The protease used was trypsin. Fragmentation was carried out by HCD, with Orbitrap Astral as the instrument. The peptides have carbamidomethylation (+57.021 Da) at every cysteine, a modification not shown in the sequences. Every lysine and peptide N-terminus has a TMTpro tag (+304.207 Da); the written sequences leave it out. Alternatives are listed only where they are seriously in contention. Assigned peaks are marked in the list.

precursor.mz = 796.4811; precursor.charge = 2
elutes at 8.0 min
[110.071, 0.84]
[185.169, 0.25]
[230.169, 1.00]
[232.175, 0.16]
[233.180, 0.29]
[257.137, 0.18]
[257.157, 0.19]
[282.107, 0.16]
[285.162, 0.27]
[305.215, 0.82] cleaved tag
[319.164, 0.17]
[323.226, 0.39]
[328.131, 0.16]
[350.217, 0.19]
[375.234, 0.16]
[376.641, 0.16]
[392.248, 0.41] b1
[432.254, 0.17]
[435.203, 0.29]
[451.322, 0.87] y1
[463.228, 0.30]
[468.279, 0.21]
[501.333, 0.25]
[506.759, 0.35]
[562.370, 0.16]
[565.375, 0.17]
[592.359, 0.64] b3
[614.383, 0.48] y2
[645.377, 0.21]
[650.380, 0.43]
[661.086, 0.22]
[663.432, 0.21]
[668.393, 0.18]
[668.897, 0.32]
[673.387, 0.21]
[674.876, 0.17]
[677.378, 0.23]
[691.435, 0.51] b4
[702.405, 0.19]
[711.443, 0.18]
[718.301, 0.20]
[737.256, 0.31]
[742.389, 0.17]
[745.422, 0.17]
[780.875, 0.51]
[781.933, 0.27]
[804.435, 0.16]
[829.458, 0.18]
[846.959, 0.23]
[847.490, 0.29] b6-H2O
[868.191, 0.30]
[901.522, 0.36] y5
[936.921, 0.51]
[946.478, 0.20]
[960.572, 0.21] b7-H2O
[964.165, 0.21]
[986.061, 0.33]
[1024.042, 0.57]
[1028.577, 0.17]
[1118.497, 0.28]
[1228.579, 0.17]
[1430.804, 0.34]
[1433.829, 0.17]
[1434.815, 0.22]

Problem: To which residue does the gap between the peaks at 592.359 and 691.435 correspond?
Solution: The residue mass of valine (V) is 99.068, which matches the gap of 99.076.

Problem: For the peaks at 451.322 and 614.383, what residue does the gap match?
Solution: Gap 163.061: tyrosine (Y), residue mass 163.063.

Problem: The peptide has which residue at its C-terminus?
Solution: Lysine, K.

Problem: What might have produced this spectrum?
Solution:
1) SSLVSSLYK 99%

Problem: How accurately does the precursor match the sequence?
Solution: The calculated m/z is 796.4812, so the error is -0.1 ppm.

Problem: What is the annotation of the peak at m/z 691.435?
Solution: The peak at m/z 691.435 is the ion b4, which here means the first 4 residues (SSLV), charge 1+.